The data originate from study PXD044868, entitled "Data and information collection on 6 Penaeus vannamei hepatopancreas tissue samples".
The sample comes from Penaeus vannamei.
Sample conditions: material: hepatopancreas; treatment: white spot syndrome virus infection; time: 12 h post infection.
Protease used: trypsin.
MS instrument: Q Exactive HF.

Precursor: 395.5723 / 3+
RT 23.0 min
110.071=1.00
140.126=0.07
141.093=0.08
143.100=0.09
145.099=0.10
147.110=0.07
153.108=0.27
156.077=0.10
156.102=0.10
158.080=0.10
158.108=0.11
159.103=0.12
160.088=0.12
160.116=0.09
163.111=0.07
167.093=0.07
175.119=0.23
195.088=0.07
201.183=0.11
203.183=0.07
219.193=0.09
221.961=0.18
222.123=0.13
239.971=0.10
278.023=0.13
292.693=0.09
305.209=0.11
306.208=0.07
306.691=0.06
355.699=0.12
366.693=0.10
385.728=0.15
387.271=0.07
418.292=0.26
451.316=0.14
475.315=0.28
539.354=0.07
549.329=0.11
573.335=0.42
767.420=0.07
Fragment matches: 110.07 -> immonium H, 167.09 -> int GH-CO, 175.12 -> y1, 195.09 -> int GH, 306.69 -> b3^2, 355.70 -> y6^2, 387.27 -> y3, 418.29 -> b1, 475.32 -> b2, 573.34 -> y5, 767.42 -> y7
Best candidate: (+304.21)-IGHGEVIR, near certain, 99%
PTMs: an iTRAQ 8-plex tag on the N-terminus
Molecular formula: C45[13C]7H89N16[15N]O14
Share of listed intensity explained: 46%
Bonds covered: 5 of 7
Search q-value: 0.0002
Protein match: peptidylprolyl isomerase (C7M84_024016, A0A3R7MHN6)
Position in protein: 27-34
Protein's organism: Penaeus vannamei
Measured neutral mass: 1183.695 Da